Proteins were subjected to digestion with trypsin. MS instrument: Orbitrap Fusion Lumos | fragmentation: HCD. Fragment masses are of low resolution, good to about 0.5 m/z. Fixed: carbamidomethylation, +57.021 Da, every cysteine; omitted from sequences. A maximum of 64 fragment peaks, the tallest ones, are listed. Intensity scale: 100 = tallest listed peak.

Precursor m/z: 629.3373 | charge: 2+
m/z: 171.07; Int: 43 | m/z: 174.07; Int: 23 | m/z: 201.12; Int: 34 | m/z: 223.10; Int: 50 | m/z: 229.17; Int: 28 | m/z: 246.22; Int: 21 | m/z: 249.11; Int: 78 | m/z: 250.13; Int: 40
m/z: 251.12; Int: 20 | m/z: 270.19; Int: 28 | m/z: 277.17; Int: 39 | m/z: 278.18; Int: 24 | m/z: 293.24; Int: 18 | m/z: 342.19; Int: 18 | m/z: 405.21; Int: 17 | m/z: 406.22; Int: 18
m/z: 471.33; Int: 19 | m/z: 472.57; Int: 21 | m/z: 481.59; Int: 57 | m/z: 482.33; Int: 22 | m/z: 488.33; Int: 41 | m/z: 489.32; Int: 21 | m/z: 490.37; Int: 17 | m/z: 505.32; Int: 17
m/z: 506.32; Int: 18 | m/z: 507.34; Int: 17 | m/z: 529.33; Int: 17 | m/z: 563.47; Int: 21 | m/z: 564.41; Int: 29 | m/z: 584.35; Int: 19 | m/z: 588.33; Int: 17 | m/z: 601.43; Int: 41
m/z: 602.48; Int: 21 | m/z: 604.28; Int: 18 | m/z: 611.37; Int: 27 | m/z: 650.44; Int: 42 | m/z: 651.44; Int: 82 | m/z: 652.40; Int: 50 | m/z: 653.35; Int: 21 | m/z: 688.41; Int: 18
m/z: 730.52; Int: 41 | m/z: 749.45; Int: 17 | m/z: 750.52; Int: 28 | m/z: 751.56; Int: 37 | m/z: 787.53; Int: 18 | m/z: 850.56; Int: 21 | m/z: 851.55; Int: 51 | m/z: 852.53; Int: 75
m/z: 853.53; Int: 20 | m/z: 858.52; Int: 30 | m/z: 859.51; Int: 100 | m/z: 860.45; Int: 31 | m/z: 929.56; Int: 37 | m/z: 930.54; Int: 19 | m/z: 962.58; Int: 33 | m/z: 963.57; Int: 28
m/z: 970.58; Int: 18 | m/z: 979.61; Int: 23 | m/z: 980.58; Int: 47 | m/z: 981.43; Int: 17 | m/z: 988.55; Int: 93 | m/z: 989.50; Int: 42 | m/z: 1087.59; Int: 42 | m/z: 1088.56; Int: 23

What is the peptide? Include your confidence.
GIVEEEINNLK - very high

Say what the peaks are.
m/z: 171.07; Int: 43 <b2> | m/z: 174.07; Int: 23 <unassigned> | m/z: 201.12; Int: 34 <unassigned> | m/z: 223.10; Int: 50 <unassigned> | m/z: 229.17; Int: 28 <unassigned> | m/z: 246.22; Int: 21 <unassigned> | m/z: 249.11; Int: 78 <unassigned> | m/z: 250.13; Int: 40 <unassigned>
m/z: 251.12; Int: 20 <unassigned> | m/z: 270.19; Int: 28 <b3> | m/z: 277.17; Int: 39 <unassigned> | m/z: 278.18; Int: 24 <unassigned> | m/z: 293.24; Int: 18 <unassigned> | m/z: 342.19; Int: 18 <unassigned> | m/z: 405.21; Int: 17 <unassigned> | m/z: 406.22; Int: 18 <unassigned>
m/z: 471.33; Int: 19 <y4-NH3> | m/z: 472.57; Int: 21 <unassigned> | m/z: 481.59; Int: 57 <unassigned> | m/z: 482.33; Int: 22 <unassigned> | m/z: 488.33; Int: 41 <y4> | m/z: 489.32; Int: 21 <unassigned> | m/z: 490.37; Int: 17 <unassigned> | m/z: 505.32; Int: 17 <unassigned>
m/z: 506.32; Int: 18 <unassigned> | m/z: 507.34; Int: 17 <unassigned> | m/z: 529.33; Int: 17 <unassigned> | m/z: 563.47; Int: 21 <unassigned> | m/z: 564.41; Int: 29 <unassigned> | m/z: 584.35; Int: 19 <y5-NH3> | m/z: 588.33; Int: 17 <unassigned> | m/z: 601.43; Int: 41 <y5>
m/z: 602.48; Int: 21 <y5 M+1> | m/z: 604.28; Int: 18 <unassigned> | m/z: 611.37; Int: 27 <unassigned> | m/z: 650.44; Int: 42 <unassigned> | m/z: 651.44; Int: 82 <unassigned> | m/z: 652.40; Int: 50 <unassigned> | m/z: 653.35; Int: 21 <unassigned> | m/z: 688.41; Int: 18 <unassigned>
m/z: 730.52; Int: 41 <y6> | m/z: 749.45; Int: 17 <unassigned> | m/z: 750.52; Int: 28 <unassigned> | m/z: 751.56; Int: 37 <unassigned> | m/z: 787.53; Int: 18 <unassigned> | m/z: 850.56; Int: 21 <unassigned> | m/z: 851.55; Int: 51 <unassigned> | m/z: 852.53; Int: 75 <unassigned>
m/z: 853.53; Int: 20 <unassigned> | m/z: 858.52; Int: 30 <unassigned> | m/z: 859.51; Int: 100 <y7> | m/z: 860.45; Int: 31 <y7 M+1> | m/z: 929.56; Int: 37 <unassigned> | m/z: 930.54; Int: 19 <unassigned> | m/z: 962.58; Int: 33 <unassigned> | m/z: 963.57; Int: 28 <unassigned>
m/z: 970.58; Int: 18 <y8-H2O or a9> | m/z: 979.61; Int: 23 <unassigned> | m/z: 980.58; Int: 47 <unassigned> | m/z: 981.43; Int: 17 <unassigned> | m/z: 988.55; Int: 93 <y8> | m/z: 989.50; Int: 42 <y8 M+1> | m/z: 1087.59; Int: 42 <y9> | m/z: 1088.56; Int: 23 <y9 M+1>

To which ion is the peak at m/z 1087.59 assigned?
The ion y9 gives the peak at m/z 1087.59; it corresponds to the last 9 residues (VEEEINNLK), charge 1+.

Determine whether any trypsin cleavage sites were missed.
Zero missed sites.